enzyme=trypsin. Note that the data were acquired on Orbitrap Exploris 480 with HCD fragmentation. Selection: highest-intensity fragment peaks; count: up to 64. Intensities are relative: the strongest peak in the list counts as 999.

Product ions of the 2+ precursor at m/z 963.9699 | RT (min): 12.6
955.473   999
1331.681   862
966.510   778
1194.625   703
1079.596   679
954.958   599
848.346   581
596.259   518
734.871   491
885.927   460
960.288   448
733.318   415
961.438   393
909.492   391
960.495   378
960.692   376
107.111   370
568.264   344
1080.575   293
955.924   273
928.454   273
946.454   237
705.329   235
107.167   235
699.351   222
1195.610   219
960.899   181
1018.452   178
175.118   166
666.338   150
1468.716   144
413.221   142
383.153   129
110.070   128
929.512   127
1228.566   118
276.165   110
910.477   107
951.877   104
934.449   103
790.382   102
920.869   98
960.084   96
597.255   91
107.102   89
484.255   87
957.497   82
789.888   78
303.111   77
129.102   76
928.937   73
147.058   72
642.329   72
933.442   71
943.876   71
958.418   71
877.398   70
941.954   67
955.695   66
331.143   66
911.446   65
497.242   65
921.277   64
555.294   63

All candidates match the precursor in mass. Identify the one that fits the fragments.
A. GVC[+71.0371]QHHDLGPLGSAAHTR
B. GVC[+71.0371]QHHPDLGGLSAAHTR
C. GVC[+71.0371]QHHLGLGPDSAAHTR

Pick A, GVC[+71.0371]QHHDLGPLGSAAHTR. Matched ions (b and y): 22 for A, 15 for B and 16 for C.

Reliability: probable, 90%
Peak identities: Imm-H at 110.070 | a2 at 129.102 | y1 at 175.118 | y2 at 276.165 | int. C[+71.0371]Q at 303.111 | b3 at 331.143 | y3 at 413.221 | y4 at 484.255 | y5 at 555.294 | a5 at 568.264 | b5 at 596.259 | y6 at 642.329 | y13(2+) at 666.338 | y7 at 699.351 | b6 at 733.318 | y14(2+) at 734.871 | y15-H2O(2+) at 789.888 | y15-NH3(2+) at 790.382 | b7 at 848.346 | y16-NH3(2+) at 877.398 | y16(2+) at 885.927 | y9 at 909.492 | parent-H2O(2+) at 954.958 | b8 at 961.438 | y10 at 966.510 | b9 at 1018.452 | y11 at 1079.596 | y12 at 1194.625 | y13 at 1331.681 | y14 at 1468.716